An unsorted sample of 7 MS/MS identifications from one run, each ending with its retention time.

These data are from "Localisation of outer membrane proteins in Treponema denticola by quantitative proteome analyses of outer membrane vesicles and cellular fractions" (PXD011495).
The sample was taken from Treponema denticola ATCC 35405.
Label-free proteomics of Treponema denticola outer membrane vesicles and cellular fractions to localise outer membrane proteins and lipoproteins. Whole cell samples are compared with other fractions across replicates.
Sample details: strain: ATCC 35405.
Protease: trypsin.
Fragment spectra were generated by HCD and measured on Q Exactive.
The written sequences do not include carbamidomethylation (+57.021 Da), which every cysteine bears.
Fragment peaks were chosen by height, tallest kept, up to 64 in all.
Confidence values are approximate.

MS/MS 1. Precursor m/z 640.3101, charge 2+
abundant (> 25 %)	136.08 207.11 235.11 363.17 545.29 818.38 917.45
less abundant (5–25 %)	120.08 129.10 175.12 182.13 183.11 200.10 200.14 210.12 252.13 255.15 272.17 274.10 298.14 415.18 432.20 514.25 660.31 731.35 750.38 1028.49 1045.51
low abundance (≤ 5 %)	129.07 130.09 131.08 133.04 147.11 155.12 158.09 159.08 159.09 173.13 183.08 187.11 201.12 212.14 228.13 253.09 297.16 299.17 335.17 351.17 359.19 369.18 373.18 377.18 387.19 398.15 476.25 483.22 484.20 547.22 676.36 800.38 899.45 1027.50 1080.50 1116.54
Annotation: 818.38 (y7); 545.29 (y4); 136.08 (imm(Y)); 917.45 (y8); 207.11 (a2); 235.11 (b2); 363.17 (b3); 255.15 (y2-NH3); 660.31 (y5); 731.35 (y6); 272.17 (y2); 432.20 (y3); 175.12 (y1); 200.10 (internal AQ); 200.14 (internal QV-CO); 415.18 (y3-NH3); 1028.49 (y9-NH3); 1045.51 (y9); 274.10 (internal SAD); 514.25 (y9-H2O^2); 228.13 (internal QV); 1116.54 (y10); 387.19 (internal SADI); 158.09 (y1-NH3); 133.04 (imm(C(cam))); 159.08 (internal SA); 131.08 (internal SA-CO); 335.17 (a3); 187.11 (internal VS); 899.45 (y8-H2O); 299.17 (internal AQV); 1027.50 (y9-H2O); 800.38 (y7-H2O)
Rank 1: YAQVSADICPR
Est. probability: 0.99
Elution time: 43.7 minutes

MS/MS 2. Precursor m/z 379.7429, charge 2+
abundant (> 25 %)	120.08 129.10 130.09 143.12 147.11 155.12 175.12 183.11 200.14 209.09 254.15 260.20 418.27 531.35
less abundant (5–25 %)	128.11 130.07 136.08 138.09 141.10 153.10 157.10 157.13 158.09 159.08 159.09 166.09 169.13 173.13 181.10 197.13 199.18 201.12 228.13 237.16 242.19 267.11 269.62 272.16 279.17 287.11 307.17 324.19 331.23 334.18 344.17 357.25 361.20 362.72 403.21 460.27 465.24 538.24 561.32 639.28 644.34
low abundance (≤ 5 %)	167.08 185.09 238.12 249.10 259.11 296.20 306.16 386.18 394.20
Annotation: 200.14 (a2); 129.10 (y1-H2O); 147.11 (y1); 418.27 (y4); 254.15 (internal LSA-H2O); 130.09 (y1-NH3); 260.20 (y2); 531.35 (y5); 272.16 (internal LSA); 331.23 (y3); 228.13 (b2); 201.12 (y4-NH3^2); 242.19 (y2-H2O); 324.19 (b3-NH3)
Rank 1: NLLSALK
Est. probability: 0.99
Elution time: 59.1 minutes

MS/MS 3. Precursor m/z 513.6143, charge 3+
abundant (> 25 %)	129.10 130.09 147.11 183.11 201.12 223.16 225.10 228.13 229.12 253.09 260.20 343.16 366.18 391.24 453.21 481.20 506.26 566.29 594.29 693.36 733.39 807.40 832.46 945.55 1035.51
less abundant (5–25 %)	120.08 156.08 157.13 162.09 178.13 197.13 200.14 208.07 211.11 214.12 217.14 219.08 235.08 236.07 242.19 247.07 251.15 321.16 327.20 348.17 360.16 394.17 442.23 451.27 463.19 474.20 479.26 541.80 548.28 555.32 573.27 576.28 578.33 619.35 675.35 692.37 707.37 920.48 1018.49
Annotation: 147.11 (y1); 481.20 (internal DLDH); 201.12 (a2); 366.18 (internal LDH); 130.09 (y1-NH3); 594.29 (b5); 129.10 (y1-H2O); 253.09 (internal DH); 832.46 (y7); 229.12 (b2); 260.20 (y2); 391.24 (y3); 566.29 (b10-NH3^2); 228.13 (internal NL); 223.16 (internal HI-CO); 343.16 (internal NLD); 506.26 (y4); 733.39 (y6); 225.10 (internal DH-CO); 945.55 (y8); 251.15 (internal HI); 920.48 (b8); 442.23 (internal VNLD); 474.20 (internal NLDM); 479.26 (internal LDHI); 214.12 (internal VN); 327.20 (internal IVN); 247.07 (internal DM); 619.35 (y5); 360.16 (internal LDM); 541.80 (y9^2); 242.19 (y2-H2O); 200.14 (internal NL-CO); 707.37 (b6); 576.28 (b5-H2O); 219.08 (internal DM-CO); 211.11 (b2-H2O)
Rank 1: LDLDHIVNLDMLK
Est. probability: 0.99
Elution time: 78.2 minutes

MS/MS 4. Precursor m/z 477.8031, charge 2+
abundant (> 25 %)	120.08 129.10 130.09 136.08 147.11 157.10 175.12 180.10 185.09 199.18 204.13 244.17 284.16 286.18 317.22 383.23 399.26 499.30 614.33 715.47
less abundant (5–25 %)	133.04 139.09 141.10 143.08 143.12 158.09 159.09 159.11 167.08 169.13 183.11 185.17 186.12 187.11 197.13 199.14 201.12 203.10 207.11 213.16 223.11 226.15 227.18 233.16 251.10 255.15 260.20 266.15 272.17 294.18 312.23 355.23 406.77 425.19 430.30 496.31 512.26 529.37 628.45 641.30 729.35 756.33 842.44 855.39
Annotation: 129.10 (y1-H2O); 204.13 (y2); 147.11 (y1); 317.22 (y3); 715.47 (y7); 383.23 (internal PSVV); 130.09 (y1-NH3); 284.16 (internal PSV); 286.18 (internal SVV); 399.26 (internal SVVI); 430.30 (y4); 266.15 (internal PSV-H2O); 496.31 (internal PSVVI); 187.11 (y2-NH3); 529.37 (y5); 406.77 (y8^2); 628.45 (y6); 143.08 (b2); 186.12 (y2-H2O); 312.23 (internal VVI)
Rank 1: AAPSVVIIGK
Est. probability: 0.99
Likely also present: ILDDLNPR, charge 2, m/z 478.26; its peaks: 175.12 (y1); 227.18 (b2); 272.17 (y2); 499.30 (y4); 614.33 (y5); 729.35 (y6); 842.44 (y7)
Elution time: 51.5 minutes

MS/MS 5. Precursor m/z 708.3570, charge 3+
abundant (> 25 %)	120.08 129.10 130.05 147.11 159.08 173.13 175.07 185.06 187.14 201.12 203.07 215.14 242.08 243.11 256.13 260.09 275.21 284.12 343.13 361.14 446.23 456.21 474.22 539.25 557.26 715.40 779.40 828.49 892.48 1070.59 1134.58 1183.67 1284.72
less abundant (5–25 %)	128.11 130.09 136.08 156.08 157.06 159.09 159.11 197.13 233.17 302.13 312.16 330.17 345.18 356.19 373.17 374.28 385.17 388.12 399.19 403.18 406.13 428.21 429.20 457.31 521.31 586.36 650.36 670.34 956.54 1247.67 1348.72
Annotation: 129.10 (y1-H2O); 284.12 (b3-H2O); 175.07 (a2); 203.07 (b2); 361.14 (internal TGSD); 1070.59 (y9-CH4SO); 1134.58 (y9); 185.06 (b2-H2O); 147.11 (y1); 779.40 (y6); 275.21 (y2); 260.09 (internal GSD); 715.40 (y6-CH4SO); 1183.67 (y10-CH4SO); 1284.72 (y11-CH4SO); 242.08 (internal GSD-H2O); 892.48 (y7); 828.49 (y7-CH4SO); 1247.67 (y10); 312.16 (internal DLT-H2O); 356.19 (internal INQ); 1348.72 (y11); 130.09 (y1-NH3); 650.36 (y5); 521.31 (y4); 302.13 (b3); 586.36 (y5-CH4SO); 403.18 (b4); 457.31 (y4-CH4SO); 388.12 (internal EEM[+15.9949]-H2O); 345.18 (internal SVTG); 956.54 (y8-CH4SO); 373.17 (internal GSDL); 374.28 (y3); 406.13 (internal EEM[+15.9949]); 330.17 (internal DLT); 385.17 (b4-H2O)
Rank 1: DSVTGSDLTINQIEEM[+15.9949]VKK
Est. probability: 0.99
Elution time: 67.5 minutes

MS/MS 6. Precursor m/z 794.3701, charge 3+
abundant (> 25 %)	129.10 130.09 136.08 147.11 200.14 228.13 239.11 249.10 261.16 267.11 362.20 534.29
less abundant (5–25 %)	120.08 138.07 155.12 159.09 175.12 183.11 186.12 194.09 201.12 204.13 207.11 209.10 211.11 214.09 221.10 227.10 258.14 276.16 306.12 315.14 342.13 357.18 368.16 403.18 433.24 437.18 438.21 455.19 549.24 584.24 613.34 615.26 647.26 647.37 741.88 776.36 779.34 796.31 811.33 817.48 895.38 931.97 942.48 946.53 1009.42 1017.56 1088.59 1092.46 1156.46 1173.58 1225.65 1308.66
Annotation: 267.11 (b2); 129.10 (y1-H2O); 239.11 (a2); 147.11 (y1); 362.20 (y4); 261.16 (y3); 130.09 (y1-NH3); 249.10 (b2-H2O); 534.29 (y6); 433.24 (y5); 1017.56 (y11); 342.13 (internal PED); 1088.59 (y12); 204.13 (y2); 647.37 (y7); 817.48 (y9); 796.31 (b7); 811.33 (b16^2); 455.19 (b4); 946.53 (y10); 368.16 (b3); 1092.46 (b11-CH4SO); 1156.46 (b11); 1225.65 (y13); 227.10 (internal PE); 186.12 (y2-H2O); 647.26 (b12^2); 613.34 (y13^2); 437.18 (b4-H2O); 1009.42 (b10); 895.38 (b8); 209.10 (internal HA)
Rank 1: HETSPEDVGGM[+15.9949]HAAEGILTATGGK
Est. probability: 0.99
Elution time: 57.6 minutes

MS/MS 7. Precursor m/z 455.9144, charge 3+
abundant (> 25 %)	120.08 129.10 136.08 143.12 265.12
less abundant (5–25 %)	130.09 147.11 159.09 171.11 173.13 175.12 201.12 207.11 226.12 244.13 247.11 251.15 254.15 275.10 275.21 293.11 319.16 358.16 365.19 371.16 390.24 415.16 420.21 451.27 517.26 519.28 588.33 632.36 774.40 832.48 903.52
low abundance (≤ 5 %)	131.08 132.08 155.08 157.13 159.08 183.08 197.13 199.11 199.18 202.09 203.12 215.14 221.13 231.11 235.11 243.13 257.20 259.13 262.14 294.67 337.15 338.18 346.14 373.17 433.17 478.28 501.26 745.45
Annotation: 143.12 (a2); 136.08 (imm(Y)); 129.10 (y1-H2O); 265.12 (internal EY-CO); 147.11 (y1); 275.21 (y2); 171.11 (b2); 130.09 (y1-NH3); 632.36 (y5); 173.13 (internal SL-CO); 244.13 (internal DK); 207.11 (internal YA-CO); 519.28 (y4); 390.24 (y3); 832.48 (y7); 201.12 (internal SL); 903.52 (y8); 275.10 (internal EY-H2O); 358.16 (internal LED); 293.11 (internal EY); 745.45 (y6); 243.13 (internal IE); 235.11 (internal YA); 215.14 (internal IE-CO); 159.08 (internal AS); 373.17 (internal EDK); 131.08 (internal AS-CO); 257.20 (y2-H2O)
Rank 1: GIEYASLLEDKK
Est. probability: 0.99
Elution time: 56.3 minutes